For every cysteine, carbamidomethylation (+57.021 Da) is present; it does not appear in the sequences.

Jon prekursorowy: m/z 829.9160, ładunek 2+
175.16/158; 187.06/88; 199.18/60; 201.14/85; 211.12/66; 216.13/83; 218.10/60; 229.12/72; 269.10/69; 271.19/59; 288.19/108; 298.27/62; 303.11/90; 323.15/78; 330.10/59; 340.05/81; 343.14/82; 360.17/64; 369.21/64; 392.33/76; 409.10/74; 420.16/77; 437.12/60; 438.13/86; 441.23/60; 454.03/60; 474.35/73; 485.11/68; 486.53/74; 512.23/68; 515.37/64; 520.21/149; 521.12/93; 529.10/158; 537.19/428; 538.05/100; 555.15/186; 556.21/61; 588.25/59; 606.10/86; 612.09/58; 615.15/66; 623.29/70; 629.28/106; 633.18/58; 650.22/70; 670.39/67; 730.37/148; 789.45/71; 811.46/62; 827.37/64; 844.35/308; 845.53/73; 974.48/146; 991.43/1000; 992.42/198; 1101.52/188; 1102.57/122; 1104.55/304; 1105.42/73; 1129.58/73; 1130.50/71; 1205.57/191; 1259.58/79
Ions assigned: 175.16 y1 | 271.19 y2-NH3 | 288.19 y2 | 323.15 b3-NH3 | 340.05 b3 | 437.12 b4-NH3 | 454.03 b4 | 515.37 y4 | 537.19 b5-H2O | 555.15 b5 | 556.21 b5 isotope | 629.28 y5 | 650.22 b6-H2O | 730.37 y6 | 827.37 y7-NH3 | 844.35 y7 | 845.53 y7 isotope | 974.48 y8-NH3 | 991.43 y8 | 992.42 y8 isotope | 1104.55 y9 | 1105.42 y9 isotope | 1205.57 y10
Candidate: (pyro)-QNNNTIFNTNNILR
Confidence in the match: confident
Mods: cyclisation to pyroglutamate on the N-terminus; Monoisotopic mass: 1657.8172 Da; Error: +0.1 ppm; From protein: guanylate cyclase (PBANKA_0910300, A0A509ALT1); Species: Plasmodium berghei; Neutral mass: 1657.817 Da

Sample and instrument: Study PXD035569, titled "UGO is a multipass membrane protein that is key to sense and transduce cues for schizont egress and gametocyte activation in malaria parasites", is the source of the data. Sample organism: Plasmodium berghei ANKA. Sample details: strain: ANKA; material: purified gametocytes; extract: co-immunoprecipitation, on-bead trypsin digest. Digested with trypsin. Instrument used: Orbitrap Fusion Lumos. Expect fragment mass errors of up to 0.5 m/z.